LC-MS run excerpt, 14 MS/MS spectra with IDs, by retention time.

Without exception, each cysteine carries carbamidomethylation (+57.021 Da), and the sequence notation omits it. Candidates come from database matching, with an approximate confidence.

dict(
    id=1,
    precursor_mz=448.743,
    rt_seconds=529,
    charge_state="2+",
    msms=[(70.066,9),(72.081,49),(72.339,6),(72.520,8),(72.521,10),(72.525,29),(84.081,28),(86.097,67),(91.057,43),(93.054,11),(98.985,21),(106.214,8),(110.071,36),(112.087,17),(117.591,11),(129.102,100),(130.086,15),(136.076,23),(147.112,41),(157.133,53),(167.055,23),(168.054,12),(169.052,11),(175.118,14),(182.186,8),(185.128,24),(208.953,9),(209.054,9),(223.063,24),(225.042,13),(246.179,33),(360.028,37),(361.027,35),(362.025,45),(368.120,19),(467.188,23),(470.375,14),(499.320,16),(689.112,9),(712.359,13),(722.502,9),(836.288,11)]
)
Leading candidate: ALVHDDVK, 85%
Modified residues: none
Protein match: Lipoprotein (NITMOv2_0920, A0A0K2G908)
Observed mass: 895.471 Da
Identified fragments: imm(V) at 72.081 | imm(K-NH3) at 84.081 | imm(L/I) at 86.097 | imm(H) at 110.071 | y1-H2O at 129.102 | y1-NH3 at 130.086 | y1 at 147.112 | a2 at 157.133 | b2 at 185.128 | y2 at 246.179 | int. HDD at 368.120 | int. VHDD at 467.188 | y6 at 712.359

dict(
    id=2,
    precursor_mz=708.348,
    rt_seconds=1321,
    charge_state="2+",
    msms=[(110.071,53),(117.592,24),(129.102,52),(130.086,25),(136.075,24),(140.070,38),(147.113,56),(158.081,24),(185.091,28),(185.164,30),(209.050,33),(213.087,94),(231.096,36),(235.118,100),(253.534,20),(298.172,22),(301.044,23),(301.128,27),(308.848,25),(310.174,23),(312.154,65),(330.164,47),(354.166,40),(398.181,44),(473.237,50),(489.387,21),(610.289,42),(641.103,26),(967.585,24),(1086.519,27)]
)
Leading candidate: ETVIEHPHYYK, 99%
Modified residues: none
Protein match: ABC transporter, ATP-binding protein NrtD (NITMOv2_1273, A0A0K2G9Q5)
Observed mass: 1414.681 Da
Identified fragments: imm(H) at 110.071 | y1-H2O at 129.102 | y1-NH3 at 130.086 | imm(Y) at 136.075 | y1 at 147.113 | b2-H2O at 213.087 | b2 at 231.096 | int. HP at 235.118 | int. HY at 301.128 | y2 at 310.174 | b3-H2O at 312.154 | b3 at 330.164 | int. PHY at 398.181 | y3 at 473.237 | y4 at 610.289

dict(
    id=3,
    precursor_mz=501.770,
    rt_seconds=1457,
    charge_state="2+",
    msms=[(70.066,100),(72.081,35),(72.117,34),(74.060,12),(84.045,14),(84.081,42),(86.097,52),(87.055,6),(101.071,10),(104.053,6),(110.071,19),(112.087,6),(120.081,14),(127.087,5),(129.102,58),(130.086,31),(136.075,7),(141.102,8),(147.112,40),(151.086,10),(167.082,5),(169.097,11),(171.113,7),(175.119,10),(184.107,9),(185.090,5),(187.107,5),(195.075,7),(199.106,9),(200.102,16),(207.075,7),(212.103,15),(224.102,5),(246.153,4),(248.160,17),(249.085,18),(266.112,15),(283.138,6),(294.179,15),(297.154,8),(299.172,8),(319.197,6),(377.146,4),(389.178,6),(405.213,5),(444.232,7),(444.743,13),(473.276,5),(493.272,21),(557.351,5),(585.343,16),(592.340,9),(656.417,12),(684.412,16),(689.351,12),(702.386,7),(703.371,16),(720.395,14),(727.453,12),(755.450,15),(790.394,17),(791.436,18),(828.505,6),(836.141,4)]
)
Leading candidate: NPAQVAQFK, 99%
Modified residues: none
Protein match: Aspartyl/glutamyl-tRNA(Asn/Gln) amidotransferase subunit B (gatB, A0A0K2GFU3)
Observed mass: 1001.525 Da
Identified fragments: imm(P) at 70.066 | imm(V) at 72.081 | imm(Q-NH3) at 84.045 | imm(K-NH3) at 84.081 | a1 at 87.055 | imm(Q) at 101.071 | imm(F) at 120.081 | y1-H2O at 129.102 | y1-NH3 at 130.086 | int. PA-CO at 141.102 | y1 at 147.112 | int. PA at 169.097 | int. VA at 171.113 | a2 at 184.107 | b2-NH3 at 195.075 | int. AQ at 200.102 | b2 at 212.103 | b3-NH3 at 266.112 | b3 at 283.138 | y2 at 294.179 | int. PAQ at 297.154 | int. AQV at 299.172 | y3-NH3 at 405.213 | y8 2+ at 444.743 | y4 at 493.272 | y5 at 592.340 | y6-NH3 at 703.371 | y6 at 720.395 | y7 at 791.436
Likely interfering peptide: RPFAIVATK, charge 2, m/z 501.81; its peaks: y2 at 248.160 | y3 at 319.197 | b5 at 585.343 | b6 at 684.412 | b7 at 755.450

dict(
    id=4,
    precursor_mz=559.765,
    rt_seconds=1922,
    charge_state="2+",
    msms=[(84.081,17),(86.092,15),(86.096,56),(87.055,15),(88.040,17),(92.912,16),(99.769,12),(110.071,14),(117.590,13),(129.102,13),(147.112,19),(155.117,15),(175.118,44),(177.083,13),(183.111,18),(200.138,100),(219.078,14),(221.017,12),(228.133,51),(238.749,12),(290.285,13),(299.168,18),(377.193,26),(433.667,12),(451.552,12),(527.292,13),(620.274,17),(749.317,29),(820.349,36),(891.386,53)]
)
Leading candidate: NLAAEGADMAR, 99%
Modified residues: none
Protein match: UDP-N-acetylglucosamine 2-epimerase-like protein (NITMOv2_3399, A0A0K2GFR0)
Observed mass: 1117.515 Da
Identified fragments: imm(L/I) at 86.096 | a1 at 87.055 | imm(D) at 88.040 | y1 at 175.118 | a2 at 200.138 | b2 at 228.133 | b3 at 299.168 | y3 at 377.193 | y6 at 620.274 | y7 at 749.317 | y8 at 820.349 | y9 at 891.386

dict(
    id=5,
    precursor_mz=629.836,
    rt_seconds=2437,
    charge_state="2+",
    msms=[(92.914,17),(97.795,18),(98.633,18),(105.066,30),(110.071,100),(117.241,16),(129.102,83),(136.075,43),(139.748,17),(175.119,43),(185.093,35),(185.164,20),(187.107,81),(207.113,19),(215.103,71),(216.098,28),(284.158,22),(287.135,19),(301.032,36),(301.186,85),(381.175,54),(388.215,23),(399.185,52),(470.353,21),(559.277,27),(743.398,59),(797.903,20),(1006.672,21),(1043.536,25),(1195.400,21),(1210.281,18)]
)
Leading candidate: DVTTVIAGNSPGK, 90%
Modified residues: none
Protein match: Putative 3-oxoacyl-(Acyl-carrier-protein) reductase (NITMOv2_4239, A0A0K2GI21)
Observed mass: 1257.657 Da
Identified fragments: y1-H2O at 129.102 | a2 at 187.107 | b2 at 215.103 | y3-NH3 at 284.158 | y3 at 301.186 | y4 at 388.215 | b4-H2O at 399.185 | y6 at 559.277 | y8 at 743.398

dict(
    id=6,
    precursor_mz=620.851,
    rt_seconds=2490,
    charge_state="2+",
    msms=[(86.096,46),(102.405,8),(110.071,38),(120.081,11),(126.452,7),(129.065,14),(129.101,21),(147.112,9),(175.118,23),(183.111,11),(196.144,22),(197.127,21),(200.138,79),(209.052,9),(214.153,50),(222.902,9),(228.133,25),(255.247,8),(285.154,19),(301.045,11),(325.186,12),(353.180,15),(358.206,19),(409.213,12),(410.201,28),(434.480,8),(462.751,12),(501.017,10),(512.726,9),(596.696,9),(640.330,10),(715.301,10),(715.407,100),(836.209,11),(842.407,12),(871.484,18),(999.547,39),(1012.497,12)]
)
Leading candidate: QIGAGVPGAITTR, 90%
Modified residues: none
Protein match: D-alanine aminotransferase (dat, A0A0K2GIU1)
Observed mass: 1239.687 Da
Identified fragments: imm(L/I) at 86.096 | int. GA at 129.065 | y1 at 175.118 | int. VP at 197.127 | a2 at 214.153 | int. AGV at 228.133 | int. GAGV at 285.154 | int. AGVP at 325.186 | b4-NH3 at 353.180 | y7 2+ at 358.206 | b5-H2O at 409.213 | b5-NH3 at 410.201 | y7 at 715.407 | y9 at 871.484 | y11 at 999.547

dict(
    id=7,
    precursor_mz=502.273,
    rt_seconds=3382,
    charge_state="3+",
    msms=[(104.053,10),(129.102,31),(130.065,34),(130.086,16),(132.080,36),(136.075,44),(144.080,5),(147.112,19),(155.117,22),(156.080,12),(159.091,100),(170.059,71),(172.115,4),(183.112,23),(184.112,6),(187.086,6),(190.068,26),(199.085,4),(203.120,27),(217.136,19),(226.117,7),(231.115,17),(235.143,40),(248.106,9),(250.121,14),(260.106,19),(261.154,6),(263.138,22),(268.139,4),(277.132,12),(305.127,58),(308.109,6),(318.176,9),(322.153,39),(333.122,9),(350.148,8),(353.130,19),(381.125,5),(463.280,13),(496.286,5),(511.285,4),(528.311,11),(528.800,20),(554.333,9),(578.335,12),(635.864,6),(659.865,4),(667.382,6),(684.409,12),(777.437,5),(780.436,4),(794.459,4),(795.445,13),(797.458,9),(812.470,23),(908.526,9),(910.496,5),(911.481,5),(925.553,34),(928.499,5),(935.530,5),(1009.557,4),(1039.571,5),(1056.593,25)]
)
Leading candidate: WYVMIQRPLGNK, 99%
Modified residues: none
Protein match: Putative Nitrite oxidoreductase, cytochrome c containing membrane subunit (NITMOv2_3640, A0A0K2GHE3)
Observed mass: 1503.797 Da
Identified fragments: imm(M) at 104.053 | y1-H2O at 129.102 | y1-NH3 at 130.086 | imm(Y) at 136.075 | y1 at 147.112 | imm(W) at 159.091 | int. VM-CO at 203.120 | int. VM at 231.115 | int. YV-CO at 235.143 | y2 at 261.154 | int. YV at 263.138 | y3 at 318.176 | a2 at 322.153 | b2 at 350.148 | y8 2+ at 463.280 | y5-NH3 at 511.285 | y5 at 528.311 | y9 2+ at 528.800 | y10 2+ at 578.335 | y11 2+ at 659.865 | y6-NH3 at 667.382 | y6 at 684.409 | y7-NH3 at 795.445 | y7 at 812.470 | y8-NH3 at 908.526 | y8 at 925.553 | y9-NH3 at 1039.571 | y9 at 1056.593

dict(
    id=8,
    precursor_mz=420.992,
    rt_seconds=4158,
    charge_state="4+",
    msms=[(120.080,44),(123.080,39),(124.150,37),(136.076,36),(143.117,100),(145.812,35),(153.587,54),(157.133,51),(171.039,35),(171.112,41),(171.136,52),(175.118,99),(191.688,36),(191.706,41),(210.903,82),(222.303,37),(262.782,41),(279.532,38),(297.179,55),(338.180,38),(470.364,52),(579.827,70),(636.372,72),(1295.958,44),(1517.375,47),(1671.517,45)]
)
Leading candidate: AVPAAISHLIDVYRR, 90%
Modified residues: none
Protein match: Putative Sulfite reductase, contains SirA-like domain (NITMOv2_0334, A0A0K2G838)
Observed mass: 1679.939 Da
Identified fragments: imm(Y) at 136.076 | a2 at 143.117 | b2 at 171.112 | y1 at 175.118 | y4 2+ at 297.179 | int. ISH at 338.180 | y9 2+ at 579.827 | y10 2+ at 636.372

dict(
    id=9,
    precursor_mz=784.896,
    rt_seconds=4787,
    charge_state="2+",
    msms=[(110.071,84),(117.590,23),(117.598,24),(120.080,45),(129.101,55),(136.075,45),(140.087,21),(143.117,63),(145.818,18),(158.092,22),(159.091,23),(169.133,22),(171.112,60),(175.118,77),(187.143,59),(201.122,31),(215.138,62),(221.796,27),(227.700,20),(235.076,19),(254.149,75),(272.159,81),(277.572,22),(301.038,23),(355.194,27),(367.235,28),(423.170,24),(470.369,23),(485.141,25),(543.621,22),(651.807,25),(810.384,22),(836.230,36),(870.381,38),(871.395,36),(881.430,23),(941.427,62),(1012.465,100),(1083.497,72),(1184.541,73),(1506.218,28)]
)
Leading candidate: GITITAAATTCFWR, 99%
Modified residues: only the fixed ones
Protein match: Elongation factor G (fusA, A0A0K2G9I2)
Observed mass: 1567.777 Da
Identified fragments: imm(F) at 120.080 | a2 at 143.117 | y1-NH3 at 158.092 | imm(W) at 159.091 | b2 at 171.112 | y1 at 175.118 | int. IT-CO at 187.143 | int. IT at 215.138 | b3-H2O at 254.149 | b3 at 272.159 | b4-H2O at 367.235 | y6 at 870.381 | y7 at 941.427 | y8 at 1012.465 | y9 at 1083.497 | y10 at 1184.541

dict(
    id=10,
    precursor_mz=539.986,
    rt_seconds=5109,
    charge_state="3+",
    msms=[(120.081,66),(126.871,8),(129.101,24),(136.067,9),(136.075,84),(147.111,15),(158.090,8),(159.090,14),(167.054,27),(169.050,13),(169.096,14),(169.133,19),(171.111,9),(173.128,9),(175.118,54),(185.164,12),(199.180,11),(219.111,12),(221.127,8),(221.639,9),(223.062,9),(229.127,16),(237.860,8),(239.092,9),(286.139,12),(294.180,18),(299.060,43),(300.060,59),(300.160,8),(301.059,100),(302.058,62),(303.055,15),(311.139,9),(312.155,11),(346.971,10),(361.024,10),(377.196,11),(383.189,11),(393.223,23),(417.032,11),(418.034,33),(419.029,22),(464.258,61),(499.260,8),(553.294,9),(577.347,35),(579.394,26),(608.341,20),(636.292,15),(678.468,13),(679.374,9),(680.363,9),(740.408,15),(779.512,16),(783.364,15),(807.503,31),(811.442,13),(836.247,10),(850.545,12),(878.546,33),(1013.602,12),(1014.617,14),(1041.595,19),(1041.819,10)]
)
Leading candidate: LVRPLVEAYLAFAR, 99%
Modified residues: none
Protein match: Transcriptional regulator, MarR family (NITMOv2_0471, A0A0K2G8K2)
Observed mass: 1616.936 Da
Identified fragments: imm(F) at 120.081 | imm(Y) at 136.075 | y1-NH3 at 158.090 | y1 at 175.118 | a2 at 185.164 | y2-NH3 at 229.127 | y3 at 393.223 | y4 at 464.258 | y5 at 577.347 | b5 at 579.394 | b6 at 678.468 | y6 at 740.408 | a7 at 779.512 | b7 at 807.503 | y7 at 811.442 | a8 at 850.545 | b8 at 878.546 | b9 at 1041.595

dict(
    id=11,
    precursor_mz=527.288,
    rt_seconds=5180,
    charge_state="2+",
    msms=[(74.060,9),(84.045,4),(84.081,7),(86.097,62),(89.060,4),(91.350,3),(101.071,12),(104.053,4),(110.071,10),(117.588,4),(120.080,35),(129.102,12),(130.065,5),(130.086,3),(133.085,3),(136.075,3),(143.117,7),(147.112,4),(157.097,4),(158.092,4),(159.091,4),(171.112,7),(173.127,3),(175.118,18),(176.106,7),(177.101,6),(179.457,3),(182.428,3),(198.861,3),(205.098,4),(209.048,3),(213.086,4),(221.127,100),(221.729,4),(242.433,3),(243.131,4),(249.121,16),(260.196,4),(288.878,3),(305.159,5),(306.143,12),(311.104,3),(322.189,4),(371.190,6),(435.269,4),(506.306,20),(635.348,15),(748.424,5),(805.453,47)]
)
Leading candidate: TFGLEALFR, 99%
Modified residues: none
Protein match: Pyruvate dehydrogenase E1 component (pdhA, A0A0K2GIK6)
Observed mass: 1052.561 Da
Identified fragments: a1 at 74.060 | imm(E-H2O) at 84.045 | imm(L/I) at 86.097 | imm(F) at 120.080 | int. GL-CO at 143.117 | y1-NH3 at 158.092 | int. GL at 171.112 | y1 at 175.118 | int. FG-CO at 177.101 | int. FG at 205.098 | a2 at 221.127 | int. LE at 243.131 | b2 at 249.121 | y2-NH3 at 305.159 | b3 at 306.143 | y2 at 322.189 | int. GLEA at 371.190 | y3 at 435.269 | y4 at 506.306 | y5 at 635.348 | y6 at 748.424 | y7 at 805.453

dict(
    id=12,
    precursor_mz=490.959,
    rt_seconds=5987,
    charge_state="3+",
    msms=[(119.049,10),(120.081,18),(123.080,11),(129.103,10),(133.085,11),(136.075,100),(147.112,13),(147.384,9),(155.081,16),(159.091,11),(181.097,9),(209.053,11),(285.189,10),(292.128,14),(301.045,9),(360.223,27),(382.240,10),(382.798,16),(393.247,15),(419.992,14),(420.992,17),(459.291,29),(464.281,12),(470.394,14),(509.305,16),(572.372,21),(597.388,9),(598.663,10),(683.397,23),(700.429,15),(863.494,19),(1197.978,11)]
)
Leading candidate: GPLAAVVYQLVGGVK, 99%
Modified residues: none
Protein match: Inosine-5'-monophosphate dehydrogenase (guaB, A0A0K2G9X3)
Observed mass: 1469.855 Da
Identified fragments: y1-H2O at 129.103 | imm(Y) at 136.075 | y1 at 147.112 | b2 at 155.081 | y3-H2O at 285.189 | int. YQ at 292.128 | y4 at 360.223 | y5 at 459.291 | b6 at 509.305 | y6 at 572.372 | y7 at 700.429 | y8 at 863.494

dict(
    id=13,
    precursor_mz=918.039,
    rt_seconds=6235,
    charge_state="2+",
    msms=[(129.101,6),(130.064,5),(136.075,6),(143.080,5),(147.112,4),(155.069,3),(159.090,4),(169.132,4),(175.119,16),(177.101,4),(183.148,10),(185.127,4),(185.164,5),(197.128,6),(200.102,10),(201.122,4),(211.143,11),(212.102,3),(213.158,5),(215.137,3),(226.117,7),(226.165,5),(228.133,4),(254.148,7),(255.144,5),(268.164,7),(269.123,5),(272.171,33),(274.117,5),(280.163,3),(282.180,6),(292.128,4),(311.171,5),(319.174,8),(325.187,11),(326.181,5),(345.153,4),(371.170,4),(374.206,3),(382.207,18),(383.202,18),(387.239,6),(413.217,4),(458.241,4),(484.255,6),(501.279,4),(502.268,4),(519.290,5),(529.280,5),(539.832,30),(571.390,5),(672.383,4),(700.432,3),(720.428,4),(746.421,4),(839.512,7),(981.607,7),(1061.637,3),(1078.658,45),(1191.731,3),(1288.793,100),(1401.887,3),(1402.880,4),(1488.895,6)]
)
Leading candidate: AAGFSLPLPPALELVIAR, 99%
Modified residues: none
Protein match: Uncharacterized protein (NITMOv2_3826, A0A0K2GGX9)
Observed mass: 1834.063 Da
Identified fragments: b2 at 143.080 | y1 at 175.119 | int. LP-CO at 183.148 | int. AL at 185.127 | int. LV-CO at 185.164 | b3 at 200.102 | int. SL at 201.122 | int. LP at 211.143 | int. LV at 213.158 | int. GFS-H2O at 274.117 | int. PAL at 282.180 | int. GFS at 292.128 | b6-H2O at 529.280 | y10 2+ at 539.832 | y5 at 571.390 | y6 at 700.432 | y9 at 981.607 | y10-NH3 at 1061.637 | y10 at 1078.658 | y11 at 1191.731 | y12 at 1288.793 | y13 at 1401.887 | y13 iso1 at 1402.880 | y14 at 1488.895

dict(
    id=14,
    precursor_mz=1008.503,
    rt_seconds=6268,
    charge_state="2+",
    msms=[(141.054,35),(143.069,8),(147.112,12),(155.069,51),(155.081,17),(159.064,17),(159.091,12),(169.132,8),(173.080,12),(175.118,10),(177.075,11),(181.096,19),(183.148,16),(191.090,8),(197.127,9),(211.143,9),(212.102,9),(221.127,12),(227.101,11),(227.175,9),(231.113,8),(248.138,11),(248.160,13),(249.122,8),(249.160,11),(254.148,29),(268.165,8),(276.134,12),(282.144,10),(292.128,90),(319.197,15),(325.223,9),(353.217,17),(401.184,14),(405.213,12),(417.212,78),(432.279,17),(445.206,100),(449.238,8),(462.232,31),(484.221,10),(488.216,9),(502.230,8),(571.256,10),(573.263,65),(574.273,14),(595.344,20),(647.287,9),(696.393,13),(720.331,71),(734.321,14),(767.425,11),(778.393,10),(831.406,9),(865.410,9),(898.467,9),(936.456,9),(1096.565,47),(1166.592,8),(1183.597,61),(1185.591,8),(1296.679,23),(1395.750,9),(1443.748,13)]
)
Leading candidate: (pyro)-QGLYQFISPTMATYLATK, 99%
Modified residues: cyclisation to pyroglutamate on the N-terminus
Protein match: PIN domain-containing protein (NITMOv2_3173, A0A0K2GG26)
Observed mass: 2014.991 Da
Identified fragments: y1 at 147.112 | int. QF-CO at 248.138 | y2 at 248.160 | a3 at 254.148 | int. QF at 276.134 | b3 at 282.144 | int. YQ at 292.128 | y3 at 319.197 | int. PTMA at 401.184 | int. LYQ at 405.213 | a4 at 417.212 | y4 at 432.279 | b4 at 445.206 | int. ATYL at 449.238 | int. GLYQ at 462.232 | int. PTMAT at 502.230 | b5 at 573.263 | y5 at 595.344 | y6 at 696.393 | b6 at 720.331 | y7 at 767.425 | y8 at 898.467 | y10 at 1096.565 | y11 at 1183.597 | y12 at 1296.679 | y13 at 1443.748

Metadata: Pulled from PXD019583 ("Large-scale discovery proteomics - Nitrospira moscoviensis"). The sample was prepared from Nitrospira moscoviensis. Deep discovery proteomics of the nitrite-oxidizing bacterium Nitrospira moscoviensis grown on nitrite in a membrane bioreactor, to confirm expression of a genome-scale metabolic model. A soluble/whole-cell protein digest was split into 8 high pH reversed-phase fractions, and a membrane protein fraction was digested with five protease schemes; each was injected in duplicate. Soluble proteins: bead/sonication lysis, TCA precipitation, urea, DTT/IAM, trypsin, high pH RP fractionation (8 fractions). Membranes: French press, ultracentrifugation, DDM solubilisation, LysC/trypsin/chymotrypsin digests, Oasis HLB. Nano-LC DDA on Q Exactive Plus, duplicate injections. For digestion, trypsin was used.